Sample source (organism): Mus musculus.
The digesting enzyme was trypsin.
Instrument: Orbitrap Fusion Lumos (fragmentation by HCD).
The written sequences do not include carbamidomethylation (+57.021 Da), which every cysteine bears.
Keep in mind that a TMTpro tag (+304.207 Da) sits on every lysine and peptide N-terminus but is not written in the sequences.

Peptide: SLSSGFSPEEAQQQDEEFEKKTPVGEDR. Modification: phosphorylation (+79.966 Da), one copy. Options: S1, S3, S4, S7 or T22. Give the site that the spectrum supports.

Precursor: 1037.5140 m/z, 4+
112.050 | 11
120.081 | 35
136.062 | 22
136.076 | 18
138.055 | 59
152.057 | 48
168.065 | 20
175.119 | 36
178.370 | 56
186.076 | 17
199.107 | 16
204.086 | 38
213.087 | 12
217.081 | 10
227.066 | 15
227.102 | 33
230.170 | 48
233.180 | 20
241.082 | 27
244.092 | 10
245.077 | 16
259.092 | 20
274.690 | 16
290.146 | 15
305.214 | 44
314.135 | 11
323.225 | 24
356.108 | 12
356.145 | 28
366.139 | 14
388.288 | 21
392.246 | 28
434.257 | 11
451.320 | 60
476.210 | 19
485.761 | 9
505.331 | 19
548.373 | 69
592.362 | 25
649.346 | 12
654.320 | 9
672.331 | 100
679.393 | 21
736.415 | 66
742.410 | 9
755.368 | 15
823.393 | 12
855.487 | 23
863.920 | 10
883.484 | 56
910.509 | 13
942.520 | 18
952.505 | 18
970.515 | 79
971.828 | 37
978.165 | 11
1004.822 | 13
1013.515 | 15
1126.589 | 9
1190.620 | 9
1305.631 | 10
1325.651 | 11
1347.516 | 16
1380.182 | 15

The modified site is T22, giving SLSSGFSPEEAQQQDEEFEKKT(+79.97)PVGEDR. On the basis of b7 at 970.515 and b10 at 1325.651, the site that fits is T22, not S7. Modification at T22 explains b5 at 736.415, b6 at 883.484 and b7 at 970.515; modification at S4 does not. T22 accounts for b5 at 736.415, b6 at 883.484 and b7 at 970.515, which S3 cannot do.

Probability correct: 99%
Peak identities: 672.331 [y6], 970.515 [b7], 736.415 [b5], 883.484 [b6], 305.214 [cleaved tag], 175.119 [y1], 120.081 [immonium F], 356.145 [internal PEE], 392.246 [b1], 592.362 [b3], 855.487 [a6], 679.393 [b4], 476.210 [y4], 505.331 [b2], 942.520 [a7], 952.505 [b7-H2O], 290.146 [y2], 755.368 [y7-H3PO4], 314.135 [internal SPE], 1325.651 [b10], 654.320 [y6-H2O]